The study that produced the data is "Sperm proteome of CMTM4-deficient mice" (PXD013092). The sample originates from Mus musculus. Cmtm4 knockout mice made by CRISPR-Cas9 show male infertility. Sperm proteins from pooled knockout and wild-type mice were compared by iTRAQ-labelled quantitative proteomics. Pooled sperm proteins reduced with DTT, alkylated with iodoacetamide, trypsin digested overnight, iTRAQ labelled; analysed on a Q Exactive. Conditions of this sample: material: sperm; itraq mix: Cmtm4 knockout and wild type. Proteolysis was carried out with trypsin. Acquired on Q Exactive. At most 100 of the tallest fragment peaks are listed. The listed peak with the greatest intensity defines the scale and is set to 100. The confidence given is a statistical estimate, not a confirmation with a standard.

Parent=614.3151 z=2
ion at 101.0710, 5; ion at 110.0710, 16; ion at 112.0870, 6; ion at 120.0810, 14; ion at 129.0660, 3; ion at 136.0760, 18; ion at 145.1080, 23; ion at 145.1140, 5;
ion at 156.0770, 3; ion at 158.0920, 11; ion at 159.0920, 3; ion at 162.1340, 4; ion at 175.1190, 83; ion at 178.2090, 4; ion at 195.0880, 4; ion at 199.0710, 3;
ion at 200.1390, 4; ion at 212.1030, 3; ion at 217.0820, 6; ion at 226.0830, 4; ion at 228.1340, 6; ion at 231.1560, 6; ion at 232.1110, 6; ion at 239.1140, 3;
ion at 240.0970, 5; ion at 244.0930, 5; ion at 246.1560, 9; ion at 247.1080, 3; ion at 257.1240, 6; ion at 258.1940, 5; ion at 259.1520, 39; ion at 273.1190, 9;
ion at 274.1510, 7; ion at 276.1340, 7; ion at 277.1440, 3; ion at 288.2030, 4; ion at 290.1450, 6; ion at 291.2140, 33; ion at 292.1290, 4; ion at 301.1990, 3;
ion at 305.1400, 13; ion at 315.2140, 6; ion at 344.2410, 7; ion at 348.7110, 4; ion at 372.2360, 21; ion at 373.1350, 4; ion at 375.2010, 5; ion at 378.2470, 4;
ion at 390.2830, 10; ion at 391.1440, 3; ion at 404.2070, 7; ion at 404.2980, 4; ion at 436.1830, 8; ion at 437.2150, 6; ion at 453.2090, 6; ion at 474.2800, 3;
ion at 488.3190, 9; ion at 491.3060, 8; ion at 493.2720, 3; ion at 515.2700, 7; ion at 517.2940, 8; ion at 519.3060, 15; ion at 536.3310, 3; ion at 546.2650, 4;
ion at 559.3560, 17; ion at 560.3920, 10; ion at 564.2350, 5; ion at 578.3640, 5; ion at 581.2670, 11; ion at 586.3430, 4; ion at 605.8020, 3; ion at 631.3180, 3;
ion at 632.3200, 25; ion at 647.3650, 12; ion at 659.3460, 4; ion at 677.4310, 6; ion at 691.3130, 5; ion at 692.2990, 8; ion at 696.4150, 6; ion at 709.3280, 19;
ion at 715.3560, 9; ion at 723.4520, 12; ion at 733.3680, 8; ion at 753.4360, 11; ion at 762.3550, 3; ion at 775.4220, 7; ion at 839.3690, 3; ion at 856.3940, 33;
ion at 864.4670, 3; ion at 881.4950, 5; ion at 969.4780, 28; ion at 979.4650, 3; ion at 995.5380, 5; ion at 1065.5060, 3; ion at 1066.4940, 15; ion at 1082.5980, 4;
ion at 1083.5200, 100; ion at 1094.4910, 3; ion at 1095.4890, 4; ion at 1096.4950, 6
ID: [iTRAQ4plex]-NLFQQYDR (secure, 99%)
Molecular formula: C52[13C]3H82N15[15N]O16
Intensity explained: 43%
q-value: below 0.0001
Protein match: Peflin (Pef1, Q8BFY6)
Protein positions: 179-186
Precursor neutral mass: 1226.616 Da
Labelled peaks: y1 = 175.1190 | y2 = 290.1450 | y3 = 453.2090 | y4 = 581.2670 | y5 = 709.3280 | y6 = 856.3940 | y7 = 969.4780 | b1 = 259.1520 | b2 = 372.2360 | b3 = 519.3060 | b4 = 647.3650 | b5 = 775.4220 | y1-NH3 = 158.0920 | y2-NH3 = 273.1190 | y3-NH3 = 436.1830 | y4-NH3 = 564.2350 | y5-H2O = 691.3130 | y5-NH3 = 692.2990 | y6-NH3 = 839.3690 | a1 = 231.1560 | a2 = 344.2410 | a3 = 491.3060 | p-NH3^2 = 605.8020 | immonium Q = 101.0710 | immonium R-NH3 = 112.0870 | immonium F = 120.0810 | immonium Y = 136.0760 | intact tag = 145.1080